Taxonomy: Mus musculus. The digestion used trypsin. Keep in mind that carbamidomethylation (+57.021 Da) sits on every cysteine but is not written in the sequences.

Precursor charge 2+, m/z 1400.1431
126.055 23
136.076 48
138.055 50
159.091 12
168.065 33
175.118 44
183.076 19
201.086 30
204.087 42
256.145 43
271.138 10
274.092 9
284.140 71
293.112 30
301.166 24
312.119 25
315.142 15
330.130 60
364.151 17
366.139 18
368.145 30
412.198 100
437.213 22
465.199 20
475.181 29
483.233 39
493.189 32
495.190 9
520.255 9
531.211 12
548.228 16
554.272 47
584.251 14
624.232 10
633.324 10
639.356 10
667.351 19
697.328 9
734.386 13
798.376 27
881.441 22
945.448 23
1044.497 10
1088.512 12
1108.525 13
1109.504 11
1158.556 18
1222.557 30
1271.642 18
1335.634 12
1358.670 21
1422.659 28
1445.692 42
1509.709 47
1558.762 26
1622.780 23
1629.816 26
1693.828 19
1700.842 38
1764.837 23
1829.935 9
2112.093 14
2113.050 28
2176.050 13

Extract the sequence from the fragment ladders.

The precursor has m/z 1400.1431 and charge 2+, which gives a neutral mass of 2798.272 Da.

y series, read from the C-terminus, starting from water plus a proton (19.018):
y1 175.118: +156.100 = R
y3 437.213: +262.095 = a gap (could be D + F, or M + M, in either order)
y4 584.251: +147.038 = M(+15.99)
y5 697.328: +113.077 = L/I
y6 798.376: +101.048 = T
y7 945.448: +147.072 = F
y8 1108.525: +163.077 = Y
y9 1222.557: +114.032 = N
y10 1335.634: +113.077 = L/I
y11 1422.659: +87.025 = S
y12 1509.709: +87.050 = S
y13 1622.780: +113.071 = L/I
y14 1693.828: +71.048 = A
y 2176.050: +482.222 = an open gap
Going from the last y ion to the whole peptide (MH+): 623.23 = an open gap

b series | from N-terminus | start H+ (1.007):
b2 201.086: +200.079 = a gap (could be A + E, in either order)
b3 330.130: +129.044 = E
b4 493.189: +163.059 = Y
b5 624.232: +131.043 = M

What the steps support is {200.079}EYM{482.222}ALSSLNYFTLM(+15.99){262.095}R; they leave the rest open. Read L as L or I.

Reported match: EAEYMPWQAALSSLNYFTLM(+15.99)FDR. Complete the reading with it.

200.079: EA, 200.080 by calculation
482.222: PWQA, 482.228 by calculation
262.095: FD, 262.095 by calculation
Calculated mass 2798.272 Da; observed 2798.272 Da.

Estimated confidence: 0.99
Fragment ions: 136.076 -> Imm-Y; 159.091 -> Imm-W; 175.118 -> y(1); 183.076 -> b(2)-H2O; 201.086 -> b(2); 271.138 -> internal QAA; 312.119 -> b(3)-H2O; 330.130 -> b(3); 364.151 -> internal AEY; 412.198 -> internal PWQ; 437.213 -> y(3); 465.199 -> a(4); 475.181 -> b(4)-H2O; 483.233 -> internal PWQA; 493.189 -> b(4); 495.190 -> internal AEYM; 554.272 -> internal PWQAA; 584.251 -> y(4); 624.232 -> b(5); 667.351 -> internal PWQAAL; 697.328 -> y(5); 798.376 -> y(6); 945.448 -> y(7); 1088.512 -> y(18)++; 1108.525 -> y(8); 1158.556 -> y(9)-CH4SO; 1222.557 -> y(9); 1271.642 -> y(10)-CH4SO; 1335.634 -> y(10); 1358.670 -> y(11)-CH4SO; 1422.659 -> y(11); 1445.692 -> y(12)-CH4SO; 1509.709 -> y(12); 1622.780 -> y(13); 1629.816 -> y(14)-CH4SO; 1693.828 -> y(14); 1764.837 -> y(15); 2176.050 -> y(18)